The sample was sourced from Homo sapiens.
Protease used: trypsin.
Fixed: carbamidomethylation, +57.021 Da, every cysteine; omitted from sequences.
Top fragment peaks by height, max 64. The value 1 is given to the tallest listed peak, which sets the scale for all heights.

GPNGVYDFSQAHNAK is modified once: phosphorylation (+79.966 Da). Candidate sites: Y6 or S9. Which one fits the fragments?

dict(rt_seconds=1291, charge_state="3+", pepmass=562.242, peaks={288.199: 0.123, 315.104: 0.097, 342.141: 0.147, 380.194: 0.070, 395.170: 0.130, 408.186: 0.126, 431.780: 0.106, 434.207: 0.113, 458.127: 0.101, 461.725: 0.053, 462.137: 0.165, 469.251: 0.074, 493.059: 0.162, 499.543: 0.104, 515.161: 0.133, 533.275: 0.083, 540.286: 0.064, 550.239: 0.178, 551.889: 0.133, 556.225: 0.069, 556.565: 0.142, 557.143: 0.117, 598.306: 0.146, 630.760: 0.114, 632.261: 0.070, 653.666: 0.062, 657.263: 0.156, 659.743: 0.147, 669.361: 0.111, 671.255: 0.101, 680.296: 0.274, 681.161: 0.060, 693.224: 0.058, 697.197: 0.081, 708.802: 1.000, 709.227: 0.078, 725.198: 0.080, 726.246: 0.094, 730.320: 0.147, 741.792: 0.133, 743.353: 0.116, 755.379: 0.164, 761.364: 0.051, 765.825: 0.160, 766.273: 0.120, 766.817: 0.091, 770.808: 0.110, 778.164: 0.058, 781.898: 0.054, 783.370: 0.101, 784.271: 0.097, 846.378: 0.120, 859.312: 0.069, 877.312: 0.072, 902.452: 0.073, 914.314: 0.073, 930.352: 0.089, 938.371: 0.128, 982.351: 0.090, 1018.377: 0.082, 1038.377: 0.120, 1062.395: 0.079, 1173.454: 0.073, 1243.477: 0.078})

Assigned site Y6: GPNGVY(ph)DFSQAHNAK. Y6 accounts for y7 at 755.379, y8 at 902.452 and b8 at 930.352, which S9 cannot do.

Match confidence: 0.99
Annotated peaks: y12²⁺ at 708.80, y11²⁺ at 680.30, y7 at 755.38, y13²⁺ at 765.83, parent-NH3³⁺ at 556.57, b5-NH3 at 408.19, y10²⁺ at 630.76, int FSQA at 434.21, b8 at 930.35, y10-NH3 at 1243.48, y4 at 469.25, y8 at 902.45, y5 at 540.29